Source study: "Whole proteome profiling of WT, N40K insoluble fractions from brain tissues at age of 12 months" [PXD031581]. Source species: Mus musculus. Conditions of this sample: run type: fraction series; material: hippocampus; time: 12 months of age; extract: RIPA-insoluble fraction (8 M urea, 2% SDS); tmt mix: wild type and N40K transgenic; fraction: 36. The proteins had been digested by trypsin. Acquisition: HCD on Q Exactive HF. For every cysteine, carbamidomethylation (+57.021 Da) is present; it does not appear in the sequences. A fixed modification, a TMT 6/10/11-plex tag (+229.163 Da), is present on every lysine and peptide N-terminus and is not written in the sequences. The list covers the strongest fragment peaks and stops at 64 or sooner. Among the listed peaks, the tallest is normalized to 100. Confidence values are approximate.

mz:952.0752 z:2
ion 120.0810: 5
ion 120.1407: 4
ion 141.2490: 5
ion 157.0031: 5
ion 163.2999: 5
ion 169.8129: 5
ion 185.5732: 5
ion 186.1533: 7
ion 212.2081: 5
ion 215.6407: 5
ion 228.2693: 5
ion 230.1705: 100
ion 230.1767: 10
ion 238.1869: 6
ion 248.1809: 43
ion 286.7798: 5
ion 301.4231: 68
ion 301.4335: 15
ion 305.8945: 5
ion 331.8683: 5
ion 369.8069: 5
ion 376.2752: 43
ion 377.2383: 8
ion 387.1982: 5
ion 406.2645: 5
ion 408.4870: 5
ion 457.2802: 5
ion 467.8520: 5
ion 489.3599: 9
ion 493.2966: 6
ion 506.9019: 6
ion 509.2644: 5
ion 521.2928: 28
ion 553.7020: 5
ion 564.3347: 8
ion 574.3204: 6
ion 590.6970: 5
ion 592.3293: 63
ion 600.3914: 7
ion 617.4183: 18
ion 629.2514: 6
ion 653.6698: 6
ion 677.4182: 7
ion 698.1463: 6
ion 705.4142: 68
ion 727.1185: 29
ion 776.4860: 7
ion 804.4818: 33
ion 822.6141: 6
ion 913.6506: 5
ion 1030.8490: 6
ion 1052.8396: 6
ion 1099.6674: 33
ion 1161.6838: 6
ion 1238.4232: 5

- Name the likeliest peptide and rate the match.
  FGSALVPTGNLQLK
Confidence in the match: 99%

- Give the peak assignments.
  immonium F (120.0810) | intact tag (230.1705) | y1 (376.2752) | b1 (377.2383) | a2 (406.2645) | y2 (489.3599) | a3 (493.2966) | b3 (521.2928) | a4 (564.3347) | b4-18 (574.3204) | b4 (592.3293) | y3-17 (600.3914) | y3 (617.4183) | a5 (677.4182) | b5 (705.4142) | a6 (776.4860) | b6 (804.4818) | y8 (1099.6674)

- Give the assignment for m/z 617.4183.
  Ion: y3. m/z: 617.4183. Corresponds to the last 3 residues (QLK), charge 1+.

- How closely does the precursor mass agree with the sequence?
  The m/z should be 952.0745 in theory, so the error is +0.7 ppm.

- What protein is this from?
  Queuine tRNA-ribosyltransferase catalytic subunit 1 (Qtrt1, Q9JMA2), residues 289 to 302.

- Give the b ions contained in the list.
  b1, b3, b4, b5 and b6.